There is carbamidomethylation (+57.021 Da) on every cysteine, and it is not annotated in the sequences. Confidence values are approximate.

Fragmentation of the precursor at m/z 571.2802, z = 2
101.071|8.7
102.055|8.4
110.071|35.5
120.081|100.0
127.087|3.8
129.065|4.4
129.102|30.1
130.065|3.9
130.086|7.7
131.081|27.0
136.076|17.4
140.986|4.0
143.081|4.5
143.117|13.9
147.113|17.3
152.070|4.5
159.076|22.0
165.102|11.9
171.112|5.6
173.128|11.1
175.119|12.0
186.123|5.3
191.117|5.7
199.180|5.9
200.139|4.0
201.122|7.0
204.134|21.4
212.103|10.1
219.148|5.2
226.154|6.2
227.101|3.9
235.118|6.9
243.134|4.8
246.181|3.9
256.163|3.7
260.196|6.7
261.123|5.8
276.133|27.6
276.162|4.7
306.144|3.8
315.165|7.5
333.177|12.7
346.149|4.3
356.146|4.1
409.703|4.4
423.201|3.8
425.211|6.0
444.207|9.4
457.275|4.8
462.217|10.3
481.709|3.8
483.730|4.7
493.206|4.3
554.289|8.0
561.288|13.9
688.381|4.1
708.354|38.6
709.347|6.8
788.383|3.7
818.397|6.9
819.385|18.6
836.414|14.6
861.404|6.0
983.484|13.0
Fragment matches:
Imm-F: 120.081
y6: 708.354
y1-H2O: 129.102
internal FQ: 276.133
a2: 131.081
b2: 159.076
y2: 204.134
y7-NH3: 819.385
y1: 147.113
y7: 836.414
y5: 561.288
y8: 983.484
y3: 333.177
y4: 462.217
y4-H2O: 444.207
Imm-Q: 101.071
Imm-E: 102.055
y1-NH3: 130.086
y3-H2O: 315.165
y7-H2O: 818.397
y2-H2O: 186.123
y8-NH3++: 483.730
y7-H2O++: 409.703
b3: 306.144
internal FQF: 423.201
Top candidate: SAFQFVEEGK (99%)
PTMs: none
Matched intensity: 62%
Bonds covered: 8 of 9
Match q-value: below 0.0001
From protein: Uncharacterized protein (AXG93_2018s1200, A0A176WE89)

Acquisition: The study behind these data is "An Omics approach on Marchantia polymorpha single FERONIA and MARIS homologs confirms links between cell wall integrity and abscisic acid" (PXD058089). The analysed material came from Marchantia polymorpha. Proteolysis was carried out with trypsin. The fragmentation method was HCD, and the measurements were made on Q Exactive Plus.